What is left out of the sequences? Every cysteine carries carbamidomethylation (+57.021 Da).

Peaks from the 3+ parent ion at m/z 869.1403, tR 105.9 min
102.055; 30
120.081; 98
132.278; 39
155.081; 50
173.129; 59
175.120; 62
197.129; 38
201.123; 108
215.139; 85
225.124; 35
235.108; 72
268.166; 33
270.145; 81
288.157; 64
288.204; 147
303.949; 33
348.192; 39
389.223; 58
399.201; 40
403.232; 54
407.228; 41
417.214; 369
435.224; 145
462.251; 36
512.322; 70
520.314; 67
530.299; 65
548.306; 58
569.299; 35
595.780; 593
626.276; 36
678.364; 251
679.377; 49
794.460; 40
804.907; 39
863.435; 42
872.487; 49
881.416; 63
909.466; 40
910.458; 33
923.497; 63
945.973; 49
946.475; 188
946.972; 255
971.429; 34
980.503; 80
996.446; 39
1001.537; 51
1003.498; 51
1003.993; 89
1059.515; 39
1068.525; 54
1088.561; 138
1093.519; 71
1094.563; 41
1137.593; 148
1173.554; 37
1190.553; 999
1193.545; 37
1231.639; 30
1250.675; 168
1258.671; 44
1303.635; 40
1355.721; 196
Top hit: KGVNLPNAEVDLPGLSEQDLLDLR
Est. probability: 0.90
Lower-ranked matches: none found
Molecular formula: C113H189N31O39
Calculated monoisotopic mass: 2604.3759 Da
Precursor mass error: +8.9 ppm
Matched intensity: 26%
Cleavages seen: 12 of 23
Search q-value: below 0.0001
Order not shown by the fragments: K1-L5, P6-A8, V10-D11, G14-L15, Q18-L21
Explained peaks:
102.06,Imm-E
175.12,y1
268.17,b3-NH3
288.20,y2
403.23,y3
462.25,b9^2
512.32,b5
569.30,b11^2
626.28,internal PNAEVD
678.36,y12^2
794.46,b8
872.49,y7
923.50,b9
1001.54,y8
1088.56,y9
1137.59,b11
1250.68,b12
1258.67,y11
1355.72,y12
Likely also present: SISFIPPDGEFELMR (2+, m/z 869.43): b2 201.12, b3 288.16, b4 435.22, b5 548.31, y7 881.42, y8 996.45, y10 1190.55, y11 1303.64

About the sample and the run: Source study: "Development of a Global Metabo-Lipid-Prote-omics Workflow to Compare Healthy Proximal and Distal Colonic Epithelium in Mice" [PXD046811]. The sample was obtained from Mus musculus. Recorded for this sample: genotype: wild type; health: healthy. The protease used was trypsin. Fragmentation by HCD; spectra measured on Q Exactive HF-X.